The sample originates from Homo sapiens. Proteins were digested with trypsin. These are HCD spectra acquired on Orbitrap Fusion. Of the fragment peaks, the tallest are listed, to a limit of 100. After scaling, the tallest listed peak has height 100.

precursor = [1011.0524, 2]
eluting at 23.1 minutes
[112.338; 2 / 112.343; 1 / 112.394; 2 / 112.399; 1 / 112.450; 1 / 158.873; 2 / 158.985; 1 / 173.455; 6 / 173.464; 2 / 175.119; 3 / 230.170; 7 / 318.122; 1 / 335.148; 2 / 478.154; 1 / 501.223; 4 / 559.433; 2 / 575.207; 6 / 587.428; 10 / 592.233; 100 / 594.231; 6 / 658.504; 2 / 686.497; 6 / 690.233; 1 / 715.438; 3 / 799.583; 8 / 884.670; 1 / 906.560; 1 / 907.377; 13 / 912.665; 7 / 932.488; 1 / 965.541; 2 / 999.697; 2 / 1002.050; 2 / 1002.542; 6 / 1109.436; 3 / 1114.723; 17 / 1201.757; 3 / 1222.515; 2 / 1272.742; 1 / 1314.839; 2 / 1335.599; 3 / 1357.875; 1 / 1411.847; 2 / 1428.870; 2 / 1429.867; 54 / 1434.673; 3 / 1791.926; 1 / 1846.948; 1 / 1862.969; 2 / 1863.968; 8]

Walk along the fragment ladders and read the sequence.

Converting the precursor at m/z 1011.0524 (2+) to neutral mass gives 2020.090 Da.

y series read C-terminus first; origin at water plus a proton (19.018):
y1 175.119: +156.101 = R
y2 335.148: +160.029 = C(+57.02)
y4 592.233: +257.085 = possibly C(+57.02) + P, or E + Q
y? 907.377: +315.144 = a gap, not read here
y? 1109.436: +202.059 = possibly A + M, or D + S
y? 1222.515: +113.079 = L/I
y? 1335.599: +113.084 = L/I
y? 1434.673: +99.074 = V
Delta (MH+ - last y): 586.42 = K(+229.16) with the terminal +229.16

b ions read from the N-terminal end; the starting point is a proton (1.007):
b1 587.428: +586.421 = K(+229.16) with the terminal +229.16
b2 686.497: +99.069 = V
b3 799.583: +113.086 = L/I
b4 912.665: +113.082 = L/I
b5 999.697: +87.032 = S
b6 1114.723: +115.026 = D
b7 1201.757: +87.034 = S
b8 1314.839: +113.082 = L/I
b9 1429.867: +115.028 = D

These singly charged ions give only part of the sequence: (+229.16)-K(+229.16)VLLSDSLD[gap 257.085]C(+57.02)R. Read L as L or I.

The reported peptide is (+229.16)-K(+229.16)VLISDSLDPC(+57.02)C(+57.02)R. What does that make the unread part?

257.085 Da is PC(+57.02), whose residues add up to 257.083.
The peptide's calculated mass is 2020.085 Da.

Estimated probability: 0.99
Fragment matches: y1 (175.119), tag ion (230.170), y2-NH3 (318.122), y2 (335.148), y3-NH3 (478.154), a1 (559.433), y4-NH3 (575.207), b1 (587.428), y4 (592.233), a2 (658.504), b2 (686.497), y5-NH3 (690.233), b9^2+ (715.438), b3 (799.583), a4 (884.670), y7 (907.377), b4 (912.665), b5 (999.697), precursor-H2O^2+ (1002.050), precursor-NH3^2+ (1002.542), y9 (1109.436), b6 (1114.723), b7 (1201.757), y10 (1222.515), b8 (1314.839), y11 (1335.599), b9-H2O (1411.847), b9 (1429.867), y12 (1434.673)